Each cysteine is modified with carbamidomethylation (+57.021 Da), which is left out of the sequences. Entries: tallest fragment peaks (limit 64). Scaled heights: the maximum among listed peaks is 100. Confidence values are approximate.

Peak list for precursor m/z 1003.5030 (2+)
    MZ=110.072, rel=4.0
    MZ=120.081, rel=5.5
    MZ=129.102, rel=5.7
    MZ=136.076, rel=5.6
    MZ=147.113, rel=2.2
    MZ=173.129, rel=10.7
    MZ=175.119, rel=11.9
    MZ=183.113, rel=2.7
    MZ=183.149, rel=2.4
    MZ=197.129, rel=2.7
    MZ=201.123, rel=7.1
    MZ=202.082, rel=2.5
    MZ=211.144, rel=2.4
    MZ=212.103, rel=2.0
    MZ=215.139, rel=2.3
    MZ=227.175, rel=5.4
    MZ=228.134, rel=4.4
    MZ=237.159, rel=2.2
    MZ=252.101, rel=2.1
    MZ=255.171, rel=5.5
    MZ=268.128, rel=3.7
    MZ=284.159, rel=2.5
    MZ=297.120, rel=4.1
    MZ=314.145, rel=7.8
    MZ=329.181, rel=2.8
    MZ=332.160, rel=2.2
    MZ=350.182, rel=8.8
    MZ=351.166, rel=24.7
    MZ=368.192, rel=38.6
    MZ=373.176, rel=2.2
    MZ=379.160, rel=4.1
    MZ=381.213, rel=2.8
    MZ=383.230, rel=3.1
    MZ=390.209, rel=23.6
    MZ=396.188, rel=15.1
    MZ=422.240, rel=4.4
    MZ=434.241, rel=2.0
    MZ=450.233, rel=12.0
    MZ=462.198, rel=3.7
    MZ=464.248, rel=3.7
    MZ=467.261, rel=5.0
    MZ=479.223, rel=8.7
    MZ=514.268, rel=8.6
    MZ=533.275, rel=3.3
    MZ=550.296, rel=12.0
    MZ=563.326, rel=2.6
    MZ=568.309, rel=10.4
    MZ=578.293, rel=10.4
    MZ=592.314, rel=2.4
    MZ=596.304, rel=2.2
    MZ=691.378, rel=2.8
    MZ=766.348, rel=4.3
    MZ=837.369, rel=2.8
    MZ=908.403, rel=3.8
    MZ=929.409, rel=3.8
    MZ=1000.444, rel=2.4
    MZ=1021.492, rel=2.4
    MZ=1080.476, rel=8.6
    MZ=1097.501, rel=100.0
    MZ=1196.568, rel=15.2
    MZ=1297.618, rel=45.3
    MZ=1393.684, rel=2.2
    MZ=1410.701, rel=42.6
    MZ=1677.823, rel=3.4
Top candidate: TVQN[-17.0265]AVITVPAYFNDSQR
Reliability: likely
Measured neutral mass: 2004.991 Da
Assigned peaks:
    MZ=110.072, rel=4.0, ion=?
    MZ=120.081, rel=5.5, ion=immonium F
    MZ=129.102, rel=5.7, ion=?
    MZ=136.076, rel=5.6, ion=immonium Y
    MZ=147.113, rel=2.2, ion=?
    MZ=173.129, rel=10.7, ion=a(2)
    MZ=175.119, rel=11.9, ion=y(1)
    MZ=183.113, rel=2.7, ion=b(2)-H2O
    MZ=183.149, rel=2.4, ion=?
    MZ=197.129, rel=2.7, ion=int VP
    MZ=201.123, rel=7.1, ion=b(2)
    MZ=202.082, rel=2.5, ion=?
    MZ=211.144, rel=2.4, ion=?
    MZ=212.103, rel=2.0, ion=?
    MZ=215.139, rel=2.3, ion=int IT
    MZ=227.175, rel=5.4, ion=?
    MZ=228.134, rel=4.4, ion=int VQ
    MZ=237.159, rel=2.2, ion=?
    MZ=252.101, rel=2.1, ion=?
    MZ=255.171, rel=5.5, ion=?
    MZ=268.128, rel=3.7, ion=int N[-17.0265]AV
    MZ=284.159, rel=2.5, ion=?
    MZ=297.120, rel=4.1, ion=int QN[-17.0265]A
    MZ=314.145, rel=7.8, ion=?
    MZ=329.181, rel=2.8, ion=b(3)
    MZ=332.160, rel=2.2, ion=int PAY
    MZ=350.182, rel=8.8, ion=?
    MZ=351.166, rel=24.7, ion=?
    MZ=368.192, rel=38.6, ion=?
    MZ=373.176, rel=2.2, ion=?
    MZ=379.160, rel=4.1, ion=?
    MZ=381.213, rel=2.8, ion=int N[-17.0265]AVI
    MZ=383.230, rel=3.1, ion=?
    MZ=390.209, rel=23.6, ion=y(3)
    MZ=396.188, rel=15.1, ion=int VQN[-17.0265]A
    MZ=422.240, rel=4.4, ion=?
    MZ=434.241, rel=2.0, ion=?
    MZ=450.233, rel=12.0, ion=?
    MZ=462.198, rel=3.7, ion=?
    MZ=464.248, rel=3.7, ion=?
    MZ=467.261, rel=5.0, ion=?
    MZ=479.223, rel=8.7, ion=b(5)-H2O
    MZ=514.268, rel=8.6, ion=?
    MZ=533.275, rel=3.3, ion=?
    MZ=550.296, rel=12.0, ion=?
    MZ=563.326, rel=2.6, ion=?
    MZ=568.309, rel=10.4, ion=a(6)
    MZ=578.293, rel=10.4, ion=b(6)-H2O
    MZ=592.314, rel=2.4, ion=?
    MZ=596.304, rel=2.2, ion=b(6)
    MZ=691.378, rel=2.8, ion=b(7)-H2O
    MZ=766.348, rel=4.3, ion=y(6)
    MZ=837.369, rel=2.8, ion=?
    MZ=908.403, rel=3.8, ion=?
    MZ=929.409, rel=3.8, ion=y(7)
    MZ=1000.444, rel=2.4, ion=y(8)
    MZ=1021.492, rel=2.4, ion=?
    MZ=1080.476, rel=8.6, ion=y(9)-NH3
    MZ=1097.501, rel=100.0, ion=y(9)
    MZ=1196.568, rel=15.2, ion=y(10)
    MZ=1297.618, rel=45.3, ion=y(11)
    MZ=1393.684, rel=2.2, ion=y(12)-NH3
    MZ=1410.701, rel=42.6, ion=y(12)
    MZ=1677.823, rel=3.4, ion=y(15)

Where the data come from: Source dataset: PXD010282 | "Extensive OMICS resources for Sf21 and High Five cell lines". Species listed for the study: Spodoptera frugiperda and Trichoplusia ni. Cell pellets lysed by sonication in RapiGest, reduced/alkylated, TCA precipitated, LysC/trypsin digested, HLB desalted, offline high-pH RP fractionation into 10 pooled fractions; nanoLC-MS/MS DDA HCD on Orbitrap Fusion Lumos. Conditions of this sample: strain: Sf21; material: cells; extract: tryptic peptides, high pH reversed-phase prefractionated; method: MaxQuant Andromeda peak list, HCD FTMS. The peptides come from proteins digested with trypsin. Where isotope peaks gave a fragment's charge, it was converted to its singly charged m/z.